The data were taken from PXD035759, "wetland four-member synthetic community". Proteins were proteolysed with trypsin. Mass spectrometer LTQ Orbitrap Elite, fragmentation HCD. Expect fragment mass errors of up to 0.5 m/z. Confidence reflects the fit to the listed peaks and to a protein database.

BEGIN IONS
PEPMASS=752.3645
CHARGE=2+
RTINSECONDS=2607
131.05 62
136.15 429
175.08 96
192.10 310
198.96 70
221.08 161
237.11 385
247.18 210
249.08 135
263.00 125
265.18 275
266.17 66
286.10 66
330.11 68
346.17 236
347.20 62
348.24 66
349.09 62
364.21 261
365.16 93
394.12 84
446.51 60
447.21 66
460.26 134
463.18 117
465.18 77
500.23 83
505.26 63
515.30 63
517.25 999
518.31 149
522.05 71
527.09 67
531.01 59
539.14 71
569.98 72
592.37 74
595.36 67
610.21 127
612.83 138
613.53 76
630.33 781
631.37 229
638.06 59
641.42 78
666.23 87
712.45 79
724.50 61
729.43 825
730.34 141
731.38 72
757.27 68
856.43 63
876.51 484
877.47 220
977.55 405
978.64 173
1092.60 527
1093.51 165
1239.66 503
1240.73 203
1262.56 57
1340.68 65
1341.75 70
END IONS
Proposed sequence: YTFDTFVIGNGNR 99%
Modifications: none
Monoisotopic mass: 1502.7154 Da
Precursor mass error: -0.6 ppm
Intensity explained: 68%
Protein match: Chromosomal replication initiator protein DnaA (dnaA, B8I3R2)
Location: 107-119
Species: Ruminiclostridium cellulolyticum
Neutral mass: 1502.714 Da
Stretches of unproven order: G11-N12
Marked peaks: [(175.08, "y1+"), (237.11, "a2+"), (247.18, "b2-H2O+"), (265.18, "b2+"), (346.17, "y3+"), (394.12, "b3-H2O+"), (460.26, "y4+"), (500.23, "y5-NH3+"), (517.25, "y5+"), (518.31, "y5+ iso1"), (610.21, "b5-H2O+"), (630.33, "y6+"), (631.37, "y6+ iso1"), (712.45, "y7-NH3+"), (729.43, "y7+"), (730.34, "y7+ iso1"), (757.27, "b6-H2O+"), (856.43, "b7-H2O+"), (876.51, "y8+"), (877.47, "y8+ iso1"), (977.55, "y9+"), (978.64, "y9+ iso1"), (1092.60, "y10+"), (1093.51, "y10+ iso1"), (1239.66, "y11+"), (1240.73, "y11+ iso1"), (1340.68, "y12+")]